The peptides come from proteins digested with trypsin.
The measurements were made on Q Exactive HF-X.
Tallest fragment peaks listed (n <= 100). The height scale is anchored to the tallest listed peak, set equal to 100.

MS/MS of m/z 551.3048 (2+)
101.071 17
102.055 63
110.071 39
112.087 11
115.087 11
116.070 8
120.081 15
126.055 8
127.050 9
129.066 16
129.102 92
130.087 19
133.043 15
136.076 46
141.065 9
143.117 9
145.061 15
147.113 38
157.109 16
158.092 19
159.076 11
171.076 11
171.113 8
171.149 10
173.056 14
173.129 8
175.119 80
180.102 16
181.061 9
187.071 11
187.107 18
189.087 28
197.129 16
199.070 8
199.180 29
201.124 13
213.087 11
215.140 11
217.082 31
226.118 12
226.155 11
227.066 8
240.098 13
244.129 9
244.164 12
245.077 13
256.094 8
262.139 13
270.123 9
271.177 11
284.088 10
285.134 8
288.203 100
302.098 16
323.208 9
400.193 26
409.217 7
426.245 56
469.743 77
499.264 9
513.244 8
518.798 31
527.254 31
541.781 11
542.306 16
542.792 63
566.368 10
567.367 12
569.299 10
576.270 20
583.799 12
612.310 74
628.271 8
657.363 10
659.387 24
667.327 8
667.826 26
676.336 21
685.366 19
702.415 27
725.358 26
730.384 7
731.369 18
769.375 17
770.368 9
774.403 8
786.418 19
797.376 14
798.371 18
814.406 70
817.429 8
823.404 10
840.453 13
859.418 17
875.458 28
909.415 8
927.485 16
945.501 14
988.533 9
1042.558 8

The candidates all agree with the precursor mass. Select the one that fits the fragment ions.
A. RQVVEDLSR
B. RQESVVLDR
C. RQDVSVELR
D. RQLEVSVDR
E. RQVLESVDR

C, namely RQDVSVELR.

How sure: 0.99
Ions assigned: 288.203 = y2 | 175.119 = y1 | 814.406 = b7 | 102.055 = immonium E | 542.792 = parent-17^2 | 702.415 = y6 | 400.193 = b3 | 685.366 = b6 | 158.092 = y1-17 | 101.071 = immonium Q | 542.306 = parent-18^2 | 157.109 = y1-18 | 927.485 = b8 | 945.501 = y8 | 797.376 = b7-17 | 112.087 = immonium R-17 | 271.177 = y2-17 | 499.264 = b4 | 285.134 = b5-17^2